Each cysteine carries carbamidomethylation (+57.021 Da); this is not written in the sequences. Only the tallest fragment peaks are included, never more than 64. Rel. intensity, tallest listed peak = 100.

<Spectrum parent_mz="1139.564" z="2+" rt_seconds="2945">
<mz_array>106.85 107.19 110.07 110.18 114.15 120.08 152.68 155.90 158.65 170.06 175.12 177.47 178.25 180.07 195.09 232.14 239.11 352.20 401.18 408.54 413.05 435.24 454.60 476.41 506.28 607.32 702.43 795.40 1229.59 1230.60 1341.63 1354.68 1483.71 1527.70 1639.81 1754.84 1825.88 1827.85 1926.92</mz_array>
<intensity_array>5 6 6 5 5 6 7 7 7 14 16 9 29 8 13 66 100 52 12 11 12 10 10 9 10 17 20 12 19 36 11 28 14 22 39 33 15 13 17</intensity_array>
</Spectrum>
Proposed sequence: THLTAN(deam)GVEGSMVYDFLAVPR
Confidence in the match: 90%
Bond coverage: 9 of 20; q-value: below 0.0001; Precursor neutral mass: 2277.113 Da; Residues whose order the peaks leave open: T1-H2, G7-V8, G10-D15, F16-P20
Identified fragments:
* 110.07 = imm. H
* 120.08 = imm. F
* 175.12 = y1
* 239.11 = b2
* 352.20 = b3
* 435.24 = b4-H2O
* 506.28 = b5-H2O
* 702.43 = y6
* 795.40 = b8
* 1354.68 = y12
* 1483.71 = y13
* 1639.81 = y15
* 1754.84 = y16
* 1825.88 = y17
* 1926.92 = y18

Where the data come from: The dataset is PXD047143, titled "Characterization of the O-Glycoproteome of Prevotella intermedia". organism=Prevotella intermedia ATCC 25611 = DSM 20706. Proteolytic enzyme: trypsin. Instrument of acquisition: Orbitrap Fusion Lumos.